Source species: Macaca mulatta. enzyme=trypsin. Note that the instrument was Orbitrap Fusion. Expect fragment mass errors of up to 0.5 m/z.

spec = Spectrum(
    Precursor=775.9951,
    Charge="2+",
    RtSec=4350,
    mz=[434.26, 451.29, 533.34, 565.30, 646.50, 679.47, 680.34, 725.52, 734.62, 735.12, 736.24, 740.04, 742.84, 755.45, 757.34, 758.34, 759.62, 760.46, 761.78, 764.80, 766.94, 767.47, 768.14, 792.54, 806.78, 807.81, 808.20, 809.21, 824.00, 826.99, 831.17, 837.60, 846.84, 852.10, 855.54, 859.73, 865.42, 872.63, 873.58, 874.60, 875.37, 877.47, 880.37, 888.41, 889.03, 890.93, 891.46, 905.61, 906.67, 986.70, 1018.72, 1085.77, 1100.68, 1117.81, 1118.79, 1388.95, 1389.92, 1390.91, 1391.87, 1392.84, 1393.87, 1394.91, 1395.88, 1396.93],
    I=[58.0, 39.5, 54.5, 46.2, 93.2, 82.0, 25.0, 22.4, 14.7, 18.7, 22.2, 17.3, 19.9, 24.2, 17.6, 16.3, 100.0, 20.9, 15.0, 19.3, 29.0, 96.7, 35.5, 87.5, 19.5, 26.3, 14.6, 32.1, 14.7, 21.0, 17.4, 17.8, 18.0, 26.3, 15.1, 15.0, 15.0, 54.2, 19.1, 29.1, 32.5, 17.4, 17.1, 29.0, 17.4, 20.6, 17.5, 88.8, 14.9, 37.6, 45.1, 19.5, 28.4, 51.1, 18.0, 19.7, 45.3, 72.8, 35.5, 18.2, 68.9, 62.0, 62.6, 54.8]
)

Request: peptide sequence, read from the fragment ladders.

Precursor record: m/z 775.9951 | charge 2+ | neutral mass 1549.976 Da.

Series: y; read from: C-terminus; start: water plus a proton (19.018):
y1 451.29: +432.27 = K(+304.21)
y2 565.30: +114.01 = N
y3 679.47: +114.17 = N
y4 792.54: +113.07 = L/I
y5 905.61: +113.07 = L/I
y6 1018.72: +113.11 = L/I
y7 1117.81: +99.09 = V
From: last y ion; to: whole peptide (MH+); difference: 433.17 = E with the terminal +304.21

In the b series, reading runs from the N-terminus and begins at a proton (1.007):
b1 434.26: +433.25 = E with the terminal +304.21
b2 533.34: +99.08 = V
b3 646.50: +113.16 = L/I
b4 759.62: +113.12 = L/I
b5 872.63: +113.01 = L/I
b6 986.70: +114.07 = N
b7 1100.68: +113.98 = N
Between the last b ion and the whole peptide (MH+ - H2O): 432.29 = K(+304.21)

Match = [TMTpro]-EVIILNNK[TMTpro], mass (calc.) = 1549.969 Da. The mass differences alone cannot distinguish L from I.

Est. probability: 0.99
Explained peaks: b1 (434.26); y1 (451.29); b2 (533.34); y2 (565.30); b3 (646.50); y3 (679.47); y3+i (680.34); b4 (759.62); b4+i (760.46); precursor-18^2 (766.94); y4 (792.54); b5 (872.63); b5+i (873.58); y5 (905.61); y5+i (906.67); b6 (986.70); y6 (1018.72); b7 (1100.68); y7 (1117.81); y7+i (1118.79)